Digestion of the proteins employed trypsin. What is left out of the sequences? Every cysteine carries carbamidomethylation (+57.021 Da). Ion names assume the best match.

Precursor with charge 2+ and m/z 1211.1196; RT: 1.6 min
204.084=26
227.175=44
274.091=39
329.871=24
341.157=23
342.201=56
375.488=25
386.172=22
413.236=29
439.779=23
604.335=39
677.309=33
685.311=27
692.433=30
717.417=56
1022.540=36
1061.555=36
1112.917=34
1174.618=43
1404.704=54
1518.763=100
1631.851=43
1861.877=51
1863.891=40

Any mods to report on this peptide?
No modifications to list.

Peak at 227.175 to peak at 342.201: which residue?
The gap amounts to 115.026; the matching residue is aspartate (D) at residue mass 115.027.

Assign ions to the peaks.
604.335	y(5)+
717.417	y(6)+
1061.555	y(9)+
1174.618	y(10)+
1404.704	y(12)+
1518.763	y(13)+
1631.851	y(14)+
227.175	b(2)+
342.201	b(3)+
413.236	b(4)+

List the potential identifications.
* ILDAFTELNTELNTELNTELK, probability 99%

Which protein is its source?
Restriction endonuclease subunit S (EGV97_08635, A0A7Z6YB47, Helicobacter pylori), residues 173 to 193 (other genes whose proteins hold it: 6).